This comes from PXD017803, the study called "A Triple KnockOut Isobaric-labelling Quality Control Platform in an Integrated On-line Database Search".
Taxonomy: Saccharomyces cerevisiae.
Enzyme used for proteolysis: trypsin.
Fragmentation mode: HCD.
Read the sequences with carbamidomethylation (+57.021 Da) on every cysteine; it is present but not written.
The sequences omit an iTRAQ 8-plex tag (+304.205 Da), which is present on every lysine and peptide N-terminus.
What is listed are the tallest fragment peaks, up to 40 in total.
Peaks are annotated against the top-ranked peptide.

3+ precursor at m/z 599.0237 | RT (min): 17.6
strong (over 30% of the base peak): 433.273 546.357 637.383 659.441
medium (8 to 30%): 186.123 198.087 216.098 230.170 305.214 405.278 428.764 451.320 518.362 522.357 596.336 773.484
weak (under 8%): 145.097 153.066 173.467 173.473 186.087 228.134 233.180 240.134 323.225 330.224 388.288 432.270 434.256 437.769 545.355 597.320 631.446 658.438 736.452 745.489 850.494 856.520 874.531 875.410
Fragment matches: y1 451.32, y2 522.36, y3 637.38, y4 736.45, y5 850.49, b1 433.27, b2 546.36, b3 659.44, b4 773.48, b5 874.53, b5-H2O 856.52, a1 405.28, a2 518.36, a3 631.45, a4 745.49, internal AN 186.09, internal NT-H2O 198.09, internal NT 216.10, internal LN 228.13, whole tag 305.21
Hits:
1. QLLNTANVDAK [secure]
Error: +1.8 ppm; Matched intensity: 79%; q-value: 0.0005; From protein: ADP-ribosylation factor GTPase-activating protein GLO3 (GLO3, P38682); Stretches of unproven order: none